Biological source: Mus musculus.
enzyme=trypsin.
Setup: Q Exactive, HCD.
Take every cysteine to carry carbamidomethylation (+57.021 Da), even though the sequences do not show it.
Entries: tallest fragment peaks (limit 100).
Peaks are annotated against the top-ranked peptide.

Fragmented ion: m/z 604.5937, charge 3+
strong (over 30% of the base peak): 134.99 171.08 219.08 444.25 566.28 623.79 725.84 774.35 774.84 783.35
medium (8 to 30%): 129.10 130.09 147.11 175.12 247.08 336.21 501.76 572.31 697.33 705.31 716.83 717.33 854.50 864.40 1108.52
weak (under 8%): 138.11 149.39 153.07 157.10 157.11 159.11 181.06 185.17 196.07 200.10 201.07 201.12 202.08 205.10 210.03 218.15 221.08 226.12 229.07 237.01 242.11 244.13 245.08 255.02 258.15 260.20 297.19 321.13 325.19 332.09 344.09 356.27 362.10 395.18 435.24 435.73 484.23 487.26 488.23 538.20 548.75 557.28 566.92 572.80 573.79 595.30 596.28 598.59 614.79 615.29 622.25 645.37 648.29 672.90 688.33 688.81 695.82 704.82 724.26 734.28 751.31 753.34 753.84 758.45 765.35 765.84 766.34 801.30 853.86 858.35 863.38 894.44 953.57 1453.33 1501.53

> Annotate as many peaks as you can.
157.11 (y1-H2O); 175.12 (y1); 205.10 (GF internal); 219.08 (a2); 229.07 (b2-H2O); 245.08 (DE internal); 247.08 (b2); 336.21 (y5²⁺); 344.09 (b3-H2O); 362.10 (b3); 435.24 (y7-H2O²⁺); 435.73 (y7-NH3²⁺); 444.25 (y7²⁺); 484.23 (y12³⁺); 501.76 (y8²⁺); 557.28 (y9-H2O²⁺); 566.28 (y9²⁺); 598.59 (parent-H2O³⁺); 614.79 (y10-H2O²⁺); 615.29 (y10-H2O²⁺+i); 623.79 (y10²⁺); 688.81 (y11-NH3²⁺); 697.33 (y11²⁺); 716.83 (y12-H2O²⁺); 717.33 (y12-NH3²⁺); 725.84 (y12²⁺); 774.35 (y13-H2O²⁺); 774.84 (y13-NH3²⁺); 783.35 (y13²⁺)

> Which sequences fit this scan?
DMDGFDEDSEPRRSR, secure